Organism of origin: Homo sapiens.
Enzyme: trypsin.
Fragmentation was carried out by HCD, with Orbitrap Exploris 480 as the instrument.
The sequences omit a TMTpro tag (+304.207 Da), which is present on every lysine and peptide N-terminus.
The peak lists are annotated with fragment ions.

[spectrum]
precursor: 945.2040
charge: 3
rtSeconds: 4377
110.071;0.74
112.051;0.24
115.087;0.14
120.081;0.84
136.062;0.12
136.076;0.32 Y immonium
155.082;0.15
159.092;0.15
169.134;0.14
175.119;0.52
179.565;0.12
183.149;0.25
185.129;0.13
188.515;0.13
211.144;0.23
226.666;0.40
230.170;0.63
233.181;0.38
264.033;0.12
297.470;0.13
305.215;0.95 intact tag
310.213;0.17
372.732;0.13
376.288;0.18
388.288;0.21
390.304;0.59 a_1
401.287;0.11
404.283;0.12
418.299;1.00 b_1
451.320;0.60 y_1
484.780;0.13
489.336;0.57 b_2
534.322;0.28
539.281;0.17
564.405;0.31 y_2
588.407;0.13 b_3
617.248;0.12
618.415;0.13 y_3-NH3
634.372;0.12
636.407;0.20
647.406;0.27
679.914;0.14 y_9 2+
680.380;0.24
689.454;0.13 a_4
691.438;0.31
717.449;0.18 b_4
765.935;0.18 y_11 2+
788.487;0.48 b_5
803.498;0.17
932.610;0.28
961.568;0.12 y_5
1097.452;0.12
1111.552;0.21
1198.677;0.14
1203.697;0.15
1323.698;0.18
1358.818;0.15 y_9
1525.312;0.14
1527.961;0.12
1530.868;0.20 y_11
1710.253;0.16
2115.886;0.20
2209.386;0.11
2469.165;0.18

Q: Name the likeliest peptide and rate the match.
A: LAVEALSSLDGDLAGRYYALK
Confidence: secure
Alternative assignments: none in contention

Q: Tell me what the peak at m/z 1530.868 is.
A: That's y_11 at m/z 1530.868, in other words the last 11 residues (GDLAGRYYALK), charge 1+.